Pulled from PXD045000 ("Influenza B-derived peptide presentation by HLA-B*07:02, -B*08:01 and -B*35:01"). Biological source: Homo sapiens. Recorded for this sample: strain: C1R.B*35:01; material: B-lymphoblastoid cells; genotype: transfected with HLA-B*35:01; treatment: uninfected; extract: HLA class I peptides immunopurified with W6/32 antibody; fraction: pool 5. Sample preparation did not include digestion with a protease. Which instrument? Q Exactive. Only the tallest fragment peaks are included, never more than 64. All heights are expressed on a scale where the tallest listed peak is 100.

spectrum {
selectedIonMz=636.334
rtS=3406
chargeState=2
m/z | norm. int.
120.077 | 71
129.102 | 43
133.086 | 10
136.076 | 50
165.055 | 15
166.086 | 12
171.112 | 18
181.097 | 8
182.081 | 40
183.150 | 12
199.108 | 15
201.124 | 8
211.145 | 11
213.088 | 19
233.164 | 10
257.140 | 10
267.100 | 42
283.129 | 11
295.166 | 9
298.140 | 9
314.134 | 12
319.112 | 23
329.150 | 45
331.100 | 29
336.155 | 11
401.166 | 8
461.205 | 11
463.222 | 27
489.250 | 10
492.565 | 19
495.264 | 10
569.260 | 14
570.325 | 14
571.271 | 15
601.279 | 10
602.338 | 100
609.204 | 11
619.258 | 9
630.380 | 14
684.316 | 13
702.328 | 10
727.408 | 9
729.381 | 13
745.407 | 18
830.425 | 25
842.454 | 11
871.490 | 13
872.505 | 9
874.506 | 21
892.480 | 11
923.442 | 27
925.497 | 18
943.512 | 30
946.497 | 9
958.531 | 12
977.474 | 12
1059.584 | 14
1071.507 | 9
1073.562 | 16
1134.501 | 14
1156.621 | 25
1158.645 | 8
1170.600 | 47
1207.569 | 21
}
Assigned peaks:
136.076  immonium Y
171.112  a2
181.097  b2-H2O
182.081  y1
199.108  b2
314.134  b3
329.150  y2
401.166  b4
570.325  y4
601.279  internal-PDSSTL
684.316  b7-H2O
702.328  b7
830.425  b8
871.490  y7
925.497  b9-H2O
943.512  b9
958.531  y8
1073.562  y9
1170.600  y10
Candidate: TPDSSTLKIFY - 0.99
Share of listed intensity explained: 33%
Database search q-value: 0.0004
Protein match: Signal-induced proliferation-associated 1-like protein 3 (SIPA1L3, O60292)
Position in protein: 920-930
Organism: Homo sapiens
Neutral mass: 1270.653 Da
Residues the ladder does not order: S5-L7